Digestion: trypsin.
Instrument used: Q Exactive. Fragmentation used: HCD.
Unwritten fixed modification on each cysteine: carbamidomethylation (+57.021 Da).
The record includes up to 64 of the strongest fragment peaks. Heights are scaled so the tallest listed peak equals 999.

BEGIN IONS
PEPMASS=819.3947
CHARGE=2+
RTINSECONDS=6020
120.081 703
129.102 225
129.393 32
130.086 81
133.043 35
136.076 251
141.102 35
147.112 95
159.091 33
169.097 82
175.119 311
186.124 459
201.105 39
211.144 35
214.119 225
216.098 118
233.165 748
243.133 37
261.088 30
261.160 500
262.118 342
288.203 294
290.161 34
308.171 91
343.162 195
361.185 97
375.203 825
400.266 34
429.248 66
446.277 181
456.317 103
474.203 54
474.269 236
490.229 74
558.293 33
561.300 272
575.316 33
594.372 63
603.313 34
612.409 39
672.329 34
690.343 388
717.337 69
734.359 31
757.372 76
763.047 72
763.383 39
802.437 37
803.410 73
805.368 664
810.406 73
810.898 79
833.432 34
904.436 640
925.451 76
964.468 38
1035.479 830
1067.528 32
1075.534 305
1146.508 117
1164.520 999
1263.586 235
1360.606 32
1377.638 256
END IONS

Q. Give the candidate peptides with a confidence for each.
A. LFNVEMVDESGEIR
Assignment confidence: 99%

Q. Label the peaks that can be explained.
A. 175.119 y(1) | 288.203 y(2) | 561.300 y(5) | 690.343 y(6) | 805.368 y(7) | 904.436 y(8) | 1035.479 y(9) | 1263.586 y(11) | 1377.638 y(12) | 261.160 b(2) | 375.203 b(3) | 474.269 b(4) | 603.313 b(5) | 734.359 b(6) | 833.432 b(7) | 1164.520 b(10) | 672.329 y(6)-H2O | 1360.606 y(12)-NH3 | 1146.508 b(10)-H2O | 233.165 a(2) | 446.277 a(4) | 575.316 a(5) | 186.124 internal NV-CO | 214.119 internal NV | 243.133 internal EI | 262.118 internal FN | 343.162 internal NVE | 361.185 internal FNV | 474.203 internal NVEM | 490.229 internal FNVE | 120.081 Imm-F

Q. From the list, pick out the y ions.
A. y1, y2, y5, y6, y7, y8, y9, y11 and y12.